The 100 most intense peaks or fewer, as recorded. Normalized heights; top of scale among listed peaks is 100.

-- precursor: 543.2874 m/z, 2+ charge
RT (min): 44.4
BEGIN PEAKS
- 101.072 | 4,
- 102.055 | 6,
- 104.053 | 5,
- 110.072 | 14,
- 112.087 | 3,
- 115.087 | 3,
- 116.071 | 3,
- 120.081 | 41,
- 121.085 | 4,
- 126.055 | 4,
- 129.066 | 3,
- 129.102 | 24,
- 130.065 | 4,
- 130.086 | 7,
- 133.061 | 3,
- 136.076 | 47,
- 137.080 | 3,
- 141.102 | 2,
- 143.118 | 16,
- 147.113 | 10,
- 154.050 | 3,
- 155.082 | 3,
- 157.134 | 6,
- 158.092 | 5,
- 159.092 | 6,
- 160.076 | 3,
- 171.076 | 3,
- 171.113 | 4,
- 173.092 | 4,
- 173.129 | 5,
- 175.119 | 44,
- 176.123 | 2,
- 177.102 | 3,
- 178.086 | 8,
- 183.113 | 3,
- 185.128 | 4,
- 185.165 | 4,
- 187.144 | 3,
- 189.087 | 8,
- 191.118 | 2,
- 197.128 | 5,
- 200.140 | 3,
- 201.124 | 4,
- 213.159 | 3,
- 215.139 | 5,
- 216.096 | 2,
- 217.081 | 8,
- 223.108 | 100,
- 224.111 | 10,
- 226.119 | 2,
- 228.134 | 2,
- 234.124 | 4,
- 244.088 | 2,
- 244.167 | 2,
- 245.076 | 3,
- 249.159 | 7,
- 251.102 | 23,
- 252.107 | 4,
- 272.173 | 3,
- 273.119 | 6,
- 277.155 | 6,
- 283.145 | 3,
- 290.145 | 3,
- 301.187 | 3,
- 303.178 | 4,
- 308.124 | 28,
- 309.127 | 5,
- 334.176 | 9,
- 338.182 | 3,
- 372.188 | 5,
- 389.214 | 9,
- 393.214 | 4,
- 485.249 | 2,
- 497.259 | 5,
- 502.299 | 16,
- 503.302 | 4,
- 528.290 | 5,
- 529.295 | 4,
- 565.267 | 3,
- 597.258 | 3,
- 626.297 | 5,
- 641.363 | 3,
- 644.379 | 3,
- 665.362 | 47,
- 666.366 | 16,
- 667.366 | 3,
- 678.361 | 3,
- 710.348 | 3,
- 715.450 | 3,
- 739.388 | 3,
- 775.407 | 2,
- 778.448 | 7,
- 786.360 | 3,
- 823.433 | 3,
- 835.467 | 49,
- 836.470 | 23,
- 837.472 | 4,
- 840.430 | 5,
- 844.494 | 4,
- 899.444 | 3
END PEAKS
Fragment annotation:
- y1 +R, 175.119
- y2 +D, 290.145
- y3 +V, 389.214
- y4 +I, 502.299
- y5 +Y, 665.362
- y6 +I, 778.448
- y7 +G, 835.467
- b2 +SY, 251.102
- b3 +G, 308.124
- y1-NH3, 158.092
- y2-NH3, 273.119
- y3-NH3, 372.188
- a2, 223.108
- int GI-CO, 143.118
- int GI, 171.113
- int IV-CO, 185.165
- int IV, 213.159
- int IY-CO, 249.159
- int IY, 277.155
- int YGI, 334.176
- imm. R-NH3, 112.087
- imm. Y, 136.076
- imm. Y isotope, 137.080
- y1 isotope, 176.123
- a2 isotope, 224.111
- b2 isotope, 252.107
- b3 isotope, 309.127
- y4 isotope, 503.302
- y5 isotope, 666.366
- y5 2nd isotope, 667.366
- y7 isotope, 836.470
- y7 2nd isotope, 837.472
ID: SYGIYIVDR
Confidence in the match: firm, 99%
PTMs: none | Molecular formula: C50H76N12O15 | Monoisotopic mass: 1084.5553 Da | Share of listed intensity explained: 61% | Bonds covered: 7 of 8 | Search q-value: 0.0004 | Protein: Glycogen [starch] synthase (Glys, Q9VFC8)

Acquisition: The specimen is from Drosophila melanogaster. Sample details: strain: w1118; material: ovary; genotype: wild type (control); time: 3-5 days old; treatment: Nxf3 immunoprecipitation; extract: anti-Nxf3 immunoprecipitate, on-bead trypsin digest. The digestion used trypsin. Fragmentation by HCD; spectra measured on Q Exactive HF.